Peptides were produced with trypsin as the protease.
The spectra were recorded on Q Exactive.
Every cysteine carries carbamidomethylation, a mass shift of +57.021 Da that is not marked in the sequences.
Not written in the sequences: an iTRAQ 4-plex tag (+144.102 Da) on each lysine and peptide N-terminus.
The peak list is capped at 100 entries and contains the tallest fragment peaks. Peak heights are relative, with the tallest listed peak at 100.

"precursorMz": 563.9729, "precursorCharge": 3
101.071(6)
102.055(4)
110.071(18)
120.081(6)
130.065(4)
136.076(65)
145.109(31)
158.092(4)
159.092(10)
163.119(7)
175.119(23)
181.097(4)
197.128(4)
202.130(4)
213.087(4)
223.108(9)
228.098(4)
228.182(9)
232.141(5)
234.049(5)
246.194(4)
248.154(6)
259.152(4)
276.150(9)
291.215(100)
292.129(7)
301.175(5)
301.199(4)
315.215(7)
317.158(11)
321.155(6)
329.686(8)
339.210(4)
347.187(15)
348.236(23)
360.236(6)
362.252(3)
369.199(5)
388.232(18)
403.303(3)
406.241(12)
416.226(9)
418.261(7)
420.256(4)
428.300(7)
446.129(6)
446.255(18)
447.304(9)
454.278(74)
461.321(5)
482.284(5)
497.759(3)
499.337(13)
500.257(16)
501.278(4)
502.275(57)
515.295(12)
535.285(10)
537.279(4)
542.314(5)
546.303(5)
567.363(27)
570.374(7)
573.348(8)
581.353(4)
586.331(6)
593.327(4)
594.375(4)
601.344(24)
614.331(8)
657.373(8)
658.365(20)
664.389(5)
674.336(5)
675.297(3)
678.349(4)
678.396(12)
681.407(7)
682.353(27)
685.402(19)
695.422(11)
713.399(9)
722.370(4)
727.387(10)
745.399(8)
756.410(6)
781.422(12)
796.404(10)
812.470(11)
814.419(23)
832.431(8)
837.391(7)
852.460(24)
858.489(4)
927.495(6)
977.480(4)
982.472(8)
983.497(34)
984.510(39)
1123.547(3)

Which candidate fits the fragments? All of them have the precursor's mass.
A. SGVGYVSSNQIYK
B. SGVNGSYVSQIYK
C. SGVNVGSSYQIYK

Option C: SGVNVGSSYQIYK. Compare the matched b and y ions: 7 for A, 8 for B and 13 for C.

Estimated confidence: secure
Peak assignments: y1 (291.22), y2 (454.28), imm Y (136.08), b4 (502.28), tag ion (145.11), y3 (567.36), b5 (601.34), b8-H2O (814.42), b6 (658.37), b3 (388.23), y4-NH3 (678.40), y4 (695.42), b7-H2O (727.39), b7 (745.40), b8 (832.43), a5 (573.35), internal YQ (292.13), imm Q (101.07), a3 (360.24), b1 (232.14), y5 (858.49), b9-H2O (977.48), b10 (1123.55)